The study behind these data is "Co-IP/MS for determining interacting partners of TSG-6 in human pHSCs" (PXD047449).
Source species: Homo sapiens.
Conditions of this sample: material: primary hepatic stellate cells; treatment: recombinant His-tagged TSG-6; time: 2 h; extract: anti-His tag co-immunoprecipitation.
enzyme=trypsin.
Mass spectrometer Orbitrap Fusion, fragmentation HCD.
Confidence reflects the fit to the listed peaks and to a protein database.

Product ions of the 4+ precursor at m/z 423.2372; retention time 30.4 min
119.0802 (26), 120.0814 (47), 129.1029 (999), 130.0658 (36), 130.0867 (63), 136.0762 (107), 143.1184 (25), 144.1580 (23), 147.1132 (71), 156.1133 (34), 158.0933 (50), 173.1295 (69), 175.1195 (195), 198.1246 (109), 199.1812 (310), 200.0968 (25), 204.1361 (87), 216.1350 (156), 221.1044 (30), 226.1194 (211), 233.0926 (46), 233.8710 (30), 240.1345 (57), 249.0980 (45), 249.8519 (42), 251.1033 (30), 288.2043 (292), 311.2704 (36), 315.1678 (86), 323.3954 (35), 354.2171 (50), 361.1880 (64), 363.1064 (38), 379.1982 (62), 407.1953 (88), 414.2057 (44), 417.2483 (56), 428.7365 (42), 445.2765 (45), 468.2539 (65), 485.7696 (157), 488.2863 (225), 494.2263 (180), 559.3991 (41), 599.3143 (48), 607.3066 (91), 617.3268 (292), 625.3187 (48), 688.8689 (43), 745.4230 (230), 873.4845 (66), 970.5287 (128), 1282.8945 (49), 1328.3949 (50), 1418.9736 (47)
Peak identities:
y1 +R: 175.1195
y2 +L: 288.2043
y3 +E: 417.2483
y4 +A: 488.2863
y5 +E: 617.3268
y6 +K: 745.4230
y7 +Q: 873.4845
y8 +P: 970.5287
y8++: 485.7696
y11++ +KYD: 688.8689
b12+++: 468.2539
y1-NH3: 158.0933
y5-H2O: 599.3143
y7-NH3++: 428.7365
a2: 199.1812
internal PQ-CO: 198.1246
internal SK: 216.1350
internal PQ: 226.1194
internal PQK: 354.2171
internal SKY-H2O: 361.1880
internal SKY: 379.1982
internal KYD: 407.1953
internal SKYD: 494.2263
imm Y: 136.0762
Possible sequences:
  LLSKYDPQKEAELR | 99%
Elemental formula: C75H124N20O24; Theoretical neutral mass: 1688.9097 Da; Mass error: +5.9 ppm; Share of listed intensity explained: 57%; Bonds covered: 9 of 13; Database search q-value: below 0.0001